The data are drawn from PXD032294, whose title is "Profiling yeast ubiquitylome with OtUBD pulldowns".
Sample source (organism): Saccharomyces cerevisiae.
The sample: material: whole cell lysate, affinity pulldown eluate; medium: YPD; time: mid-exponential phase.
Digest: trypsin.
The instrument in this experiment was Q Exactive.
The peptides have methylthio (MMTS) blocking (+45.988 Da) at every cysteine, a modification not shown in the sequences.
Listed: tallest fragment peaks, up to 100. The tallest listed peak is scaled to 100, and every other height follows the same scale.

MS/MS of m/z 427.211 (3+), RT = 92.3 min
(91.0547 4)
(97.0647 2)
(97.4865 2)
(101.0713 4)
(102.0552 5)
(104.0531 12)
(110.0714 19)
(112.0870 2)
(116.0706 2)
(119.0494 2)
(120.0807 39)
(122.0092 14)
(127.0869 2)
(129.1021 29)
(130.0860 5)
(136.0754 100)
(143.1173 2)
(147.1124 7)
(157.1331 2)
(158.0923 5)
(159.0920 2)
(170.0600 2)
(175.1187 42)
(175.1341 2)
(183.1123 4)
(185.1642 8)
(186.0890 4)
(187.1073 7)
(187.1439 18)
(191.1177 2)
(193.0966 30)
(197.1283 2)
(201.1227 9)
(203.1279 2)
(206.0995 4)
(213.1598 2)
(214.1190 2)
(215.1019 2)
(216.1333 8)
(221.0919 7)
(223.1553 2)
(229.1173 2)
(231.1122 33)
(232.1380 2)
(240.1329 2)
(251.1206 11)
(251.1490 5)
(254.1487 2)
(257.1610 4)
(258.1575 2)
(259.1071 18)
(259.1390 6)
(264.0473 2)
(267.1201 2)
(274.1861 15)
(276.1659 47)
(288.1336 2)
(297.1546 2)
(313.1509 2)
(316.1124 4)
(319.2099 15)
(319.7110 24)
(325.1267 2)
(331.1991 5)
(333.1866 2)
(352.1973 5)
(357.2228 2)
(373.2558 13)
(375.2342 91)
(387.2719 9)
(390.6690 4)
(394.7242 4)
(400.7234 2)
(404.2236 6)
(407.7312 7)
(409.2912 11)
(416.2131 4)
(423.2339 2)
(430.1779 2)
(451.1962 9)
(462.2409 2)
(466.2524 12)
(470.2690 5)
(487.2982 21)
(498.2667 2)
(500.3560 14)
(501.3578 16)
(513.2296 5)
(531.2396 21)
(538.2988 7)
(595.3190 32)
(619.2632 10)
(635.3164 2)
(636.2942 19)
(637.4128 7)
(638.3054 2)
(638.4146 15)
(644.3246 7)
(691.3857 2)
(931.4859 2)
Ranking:
1. SKAEDICNVVR 99%
Modified residues: only the fixed ones; Monoisotopic mass: 1278.6060 Da; Bond coverage: 8 of 10; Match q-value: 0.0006; Observed mass: 1278.611 Da; Order taken from the database: S1-K2, A3-E4
Peak identities:
* 102.0552 = imm. E
* 112.0870 = imm. R-17
* 158.0923 = y1-17
* 175.1187 = y1
* 216.1333 = b2
* 257.1610 = y2-17
* 274.1861 = y2
* 373.2558 = y3
* 416.2131 = b4
* 470.2690 = y4-17
* 487.2982 = y4
* 513.2296 = b5-18
* 531.2396 = b5
* 619.2632 = y5-17
* 636.2942 = y5
* 644.3246 = b6